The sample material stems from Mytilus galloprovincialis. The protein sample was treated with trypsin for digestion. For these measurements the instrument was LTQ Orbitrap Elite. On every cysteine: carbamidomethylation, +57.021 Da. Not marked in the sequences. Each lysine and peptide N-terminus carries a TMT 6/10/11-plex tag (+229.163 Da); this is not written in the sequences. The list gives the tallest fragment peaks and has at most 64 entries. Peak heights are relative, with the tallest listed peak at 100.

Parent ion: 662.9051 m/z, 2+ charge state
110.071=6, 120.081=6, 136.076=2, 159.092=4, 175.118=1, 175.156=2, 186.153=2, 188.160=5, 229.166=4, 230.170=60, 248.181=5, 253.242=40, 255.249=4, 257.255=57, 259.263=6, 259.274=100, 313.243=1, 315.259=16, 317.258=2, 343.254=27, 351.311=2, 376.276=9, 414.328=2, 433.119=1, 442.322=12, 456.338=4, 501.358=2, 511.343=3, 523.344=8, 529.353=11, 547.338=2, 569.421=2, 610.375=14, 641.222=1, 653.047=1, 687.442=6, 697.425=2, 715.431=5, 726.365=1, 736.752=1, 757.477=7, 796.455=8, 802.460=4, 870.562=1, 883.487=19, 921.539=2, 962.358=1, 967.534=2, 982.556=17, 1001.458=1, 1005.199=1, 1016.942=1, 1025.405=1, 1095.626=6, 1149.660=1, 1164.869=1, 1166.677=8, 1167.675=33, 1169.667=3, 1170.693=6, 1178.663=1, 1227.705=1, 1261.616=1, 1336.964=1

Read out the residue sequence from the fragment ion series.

The precursor m/z of 662.9051 at charge 2+ translates to a neutral mass of 1323.796 Da.

y ions in order from the C-terminus, measured from water plus a proton (19.018):
y1 376.276: +357.258 = K(+229.16)
y2 523.344: +147.068 = F
y3 610.375: +87.031 = S
y4 796.455: +186.080 = W
y5 883.487: +87.032 = S
y6 982.556: +99.069 = V
Remaining mass between the last y ion and MH+: 342.25 = L/I with the terminal +229.16

Starting from a proton (1.007), the b series reads from the N-terminus:
b1 343.254: +342.247 = L/I with the terminal +229.16
b2 442.322: +99.068 = V
b3 529.353: +87.031 = S
b4 715.431: +186.078 = W
b5 802.460: +87.029 = S
Going from the last b ion to the whole peptide (MH+ minus water): 504.33 = possibly F + K(+229.16)

Matched peptide: IVSWSFK. Calculated mass: 1323.796 Da. These steps cannot tell L from I.

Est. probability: 99%
Peak assignments: {"120.08": "F immonium", "159.09": "W immonium", "230.17": "cleaved tag", "315.26": "a1+", "343.25": "b1+", "376.28": "y1+", "414.33": "a2+", "442.32": "b2+", "501.36": "a3+", "511.34": "b3-H2O+", "523.34": "y2+", "529.35": "b3+", "610.38": "y3+", "687.44": "a4+", "697.43": "b4-H2O+", "715.43": "b4+", "796.46": "y4+", "802.46": "b5+", "883.49": "y5+", "982.56": "y6+"}